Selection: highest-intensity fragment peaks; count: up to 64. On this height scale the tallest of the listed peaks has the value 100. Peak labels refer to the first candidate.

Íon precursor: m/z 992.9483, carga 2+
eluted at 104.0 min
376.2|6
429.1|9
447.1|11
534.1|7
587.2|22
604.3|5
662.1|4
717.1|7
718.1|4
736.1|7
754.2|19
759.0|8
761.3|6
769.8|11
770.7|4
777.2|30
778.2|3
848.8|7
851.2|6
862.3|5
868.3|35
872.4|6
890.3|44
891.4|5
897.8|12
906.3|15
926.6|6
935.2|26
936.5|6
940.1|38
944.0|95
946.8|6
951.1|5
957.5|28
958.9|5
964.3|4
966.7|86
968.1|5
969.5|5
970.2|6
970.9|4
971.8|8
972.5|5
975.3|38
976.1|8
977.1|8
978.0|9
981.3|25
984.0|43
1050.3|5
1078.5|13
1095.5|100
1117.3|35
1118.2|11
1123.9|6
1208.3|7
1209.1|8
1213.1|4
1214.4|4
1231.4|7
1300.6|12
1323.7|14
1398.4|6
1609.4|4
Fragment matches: y1 +K[TMT6plex] = 376.2; y3 +PN = 587.2; y4 +S[Phospho] = 754.2; y5 +N = 868.3; y6 +L = 981.3; y7 +N = 1095.5; y9 +DI = 1323.7; y11++ +SQ = 769.8; y13++ +SA = 848.8; y14++ +D = 906.3; b4 = 447.1; b5 +S = 534.1; b6 +Q = 662.1; b7 +D = 777.2; b8 +I = 890.3; b10 +NL = 1117.3; b11 +N = 1231.4; b12 +S[Phospho] = 1398.4; b14 +PN = 1609.4; y5-NH3 = 851.2; y6-NH3 = 964.3; y7-NH3 = 1078.5; b4-H2O = 429.1; b7-H2O = 759.0; b8-H2O = 872.4; b11-NH3 = 1214.4; a8 = 862.3; y14-H2O++ or y14-NH3++ = 897.8; p-H3PO4++ = 944.0; p-H2O++ = 984.0; b7 iso1 = 778.2; b8 iso1 = 891.4; b10 iso1 = 1118.2
Interpretation: [Acetyl]-MDSASQDINLNS[Phospho]PNK[TMT6plex] (prob. 99%)
Modifications: acetylation on the N-terminus, phosphorylation on S12 and a TMT 6/10/11-plex tag on K15
Calculated mass: 1983.8812 Da
Error: +0.4 ppm
Share of listed intensity explained: 63%
Protein match: Tumor protein D54 (Tpd52l2, Q9CYZ2)
Location: 1-15
Protein's organism: Mus musculus
Observed mass: 1983.882 Da

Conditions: Origin (species): Mus musculus. Proteins were digested with trypsin. Fragmentation technique: CID. Fragments were measured at unit resolution, so match them within 0.5 m/z.